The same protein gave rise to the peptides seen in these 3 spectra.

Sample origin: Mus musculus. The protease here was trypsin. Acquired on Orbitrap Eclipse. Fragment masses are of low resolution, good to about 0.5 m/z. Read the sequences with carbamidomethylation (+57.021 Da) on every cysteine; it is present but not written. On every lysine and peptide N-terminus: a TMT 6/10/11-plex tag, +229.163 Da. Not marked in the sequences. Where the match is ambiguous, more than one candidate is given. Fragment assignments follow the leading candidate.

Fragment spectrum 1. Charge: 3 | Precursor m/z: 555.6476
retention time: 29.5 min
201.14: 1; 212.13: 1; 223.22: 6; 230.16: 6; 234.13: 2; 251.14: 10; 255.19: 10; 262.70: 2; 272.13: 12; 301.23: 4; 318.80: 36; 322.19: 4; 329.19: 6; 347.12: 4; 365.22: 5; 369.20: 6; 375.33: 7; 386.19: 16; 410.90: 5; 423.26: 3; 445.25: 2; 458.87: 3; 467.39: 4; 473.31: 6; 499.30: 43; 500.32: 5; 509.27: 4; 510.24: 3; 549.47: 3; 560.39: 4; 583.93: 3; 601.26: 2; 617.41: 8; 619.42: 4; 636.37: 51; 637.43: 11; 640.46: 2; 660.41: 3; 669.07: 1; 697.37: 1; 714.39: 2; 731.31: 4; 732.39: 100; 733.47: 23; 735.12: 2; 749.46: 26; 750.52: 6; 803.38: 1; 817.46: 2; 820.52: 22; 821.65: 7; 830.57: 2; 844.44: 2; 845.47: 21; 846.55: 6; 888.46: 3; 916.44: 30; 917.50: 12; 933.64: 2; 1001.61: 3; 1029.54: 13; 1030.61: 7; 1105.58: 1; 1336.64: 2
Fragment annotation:
- y2, 272.13
- y3, 386.19
- y4, 499.30
- y5, 636.37
- y5^2, 318.80
- y6, 749.46
- y6^2, 375.33
- y7, 820.52
- y7^2, 410.90
- y8, 933.64
- y8^2, 467.39
- y10, 1105.58
- y13, 1336.64
- b1, 329.19
- b3, 473.31
- b4, 560.39
- b5, 617.41
- b6, 732.39
- b7, 845.47
- b7^2, 423.26
- b8, 916.44
- b9, 1029.54
- b10^2, 583.93
- y2-17, 255.19
- y5-17, 619.42
- a1, 301.23
- y4 iso1, 500.32
- y5 iso1, 637.43
- b6 iso1, 733.47
- y6 iso1, 750.52
- y7 iso1, 821.65
- b7 iso1, 846.55
- b8 iso1, 917.50
Peptide call: VGSSGDIALHLNPR, very strong

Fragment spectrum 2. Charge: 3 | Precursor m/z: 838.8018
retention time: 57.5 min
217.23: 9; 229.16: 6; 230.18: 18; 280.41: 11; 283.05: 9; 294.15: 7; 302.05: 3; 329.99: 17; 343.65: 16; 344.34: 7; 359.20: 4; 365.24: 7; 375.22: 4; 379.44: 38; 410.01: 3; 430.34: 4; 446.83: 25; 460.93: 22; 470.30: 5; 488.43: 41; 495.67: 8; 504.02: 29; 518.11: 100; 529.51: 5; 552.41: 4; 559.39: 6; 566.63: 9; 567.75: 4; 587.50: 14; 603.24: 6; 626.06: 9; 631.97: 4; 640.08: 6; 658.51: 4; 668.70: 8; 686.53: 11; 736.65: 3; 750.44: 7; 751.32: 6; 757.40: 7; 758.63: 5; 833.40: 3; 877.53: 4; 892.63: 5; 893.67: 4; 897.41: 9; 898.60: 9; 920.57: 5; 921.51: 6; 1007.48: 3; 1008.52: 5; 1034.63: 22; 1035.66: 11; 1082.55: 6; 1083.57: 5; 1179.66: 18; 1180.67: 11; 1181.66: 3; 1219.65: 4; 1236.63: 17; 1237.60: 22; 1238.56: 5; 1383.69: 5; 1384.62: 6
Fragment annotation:
- y3, 375.22
- y4, 488.43
- y5, 603.24
- y6, 750.44
- y7, 897.41
- y9, 1082.55
- y10, 1179.66
- y11, 1236.63
- y12, 1383.69
- b1, 587.50
- b2, 686.53
- b2^2, 343.65
- b3^2, 379.44
- b4, 920.57
- b4^2, 460.93
- b5, 1034.63
- b5^2, 518.11
- b6^2, 566.63
- b7^2, 640.08
- y4-18, 470.30
- y8-18, 1007.48
- y8-17, 1008.52
- y11-17, 1219.65
- a1, 559.39
- a2, 658.51
- a4, 892.63
- b5 iso1, 1035.66
- y9 iso1, 1083.57
- y10 iso1, 1180.67
Peptide call: KVAYNPFGPGQFFDLSIR, very strong

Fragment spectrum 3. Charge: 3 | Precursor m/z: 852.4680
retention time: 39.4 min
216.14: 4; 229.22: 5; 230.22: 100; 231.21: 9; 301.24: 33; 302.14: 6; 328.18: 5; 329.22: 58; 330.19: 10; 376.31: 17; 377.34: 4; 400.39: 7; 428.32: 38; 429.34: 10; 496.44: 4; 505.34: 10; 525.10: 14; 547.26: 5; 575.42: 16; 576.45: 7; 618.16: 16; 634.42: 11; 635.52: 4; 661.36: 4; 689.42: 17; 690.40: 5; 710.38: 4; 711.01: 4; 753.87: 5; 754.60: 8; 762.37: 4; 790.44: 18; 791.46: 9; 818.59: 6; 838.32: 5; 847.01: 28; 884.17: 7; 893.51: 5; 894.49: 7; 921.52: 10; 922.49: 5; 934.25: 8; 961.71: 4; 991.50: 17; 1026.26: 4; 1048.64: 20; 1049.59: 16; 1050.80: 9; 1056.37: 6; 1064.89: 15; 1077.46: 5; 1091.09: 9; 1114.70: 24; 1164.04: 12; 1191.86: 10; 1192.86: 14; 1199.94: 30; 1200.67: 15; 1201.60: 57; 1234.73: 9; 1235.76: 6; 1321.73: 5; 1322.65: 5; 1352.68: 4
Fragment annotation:
- y1, 376.31
- y2, 505.34
- y3, 634.42
- y4^2, 496.44
- y5, 1048.64
- y6, 1234.73
- y6^2, 618.16
- y9^2, 753.87
- y12^2, 934.25
- y14^2, 1064.89
- b1, 329.22
- b2, 428.32
- b3, 575.42
- b4, 689.42
- b5, 790.44
- b6, 921.52
- b10, 1321.73
- b13^2, 961.71
- b14^2, 1026.26
- a1, 301.24
- a2, 400.39
- a6, 893.51
- y13^2 or y4, 991.50
- y1 iso1, 377.34
- b2 iso1, 429.34
- b3 iso1, 576.45
- y3 iso1, 635.52
- b4 iso1, 690.40
- b5 iso1, 791.46
- b6 iso1, 922.49
- y6 iso1, 1235.76
- b10 iso1, 1322.65
Peptide call: VVFNTMQSGQWGKEEK, very strong

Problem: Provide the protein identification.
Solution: Galectin-4 (Lgals4, Q8K419).

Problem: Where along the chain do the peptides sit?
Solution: VVFNTMQSGQWGKEEK (74-89), VGSSGDIALHLNPR (231-244), KVAYNPFGPGQFFDLSIR (265-282).

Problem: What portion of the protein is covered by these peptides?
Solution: Sequence coverage is 15% (48 of 326 residues).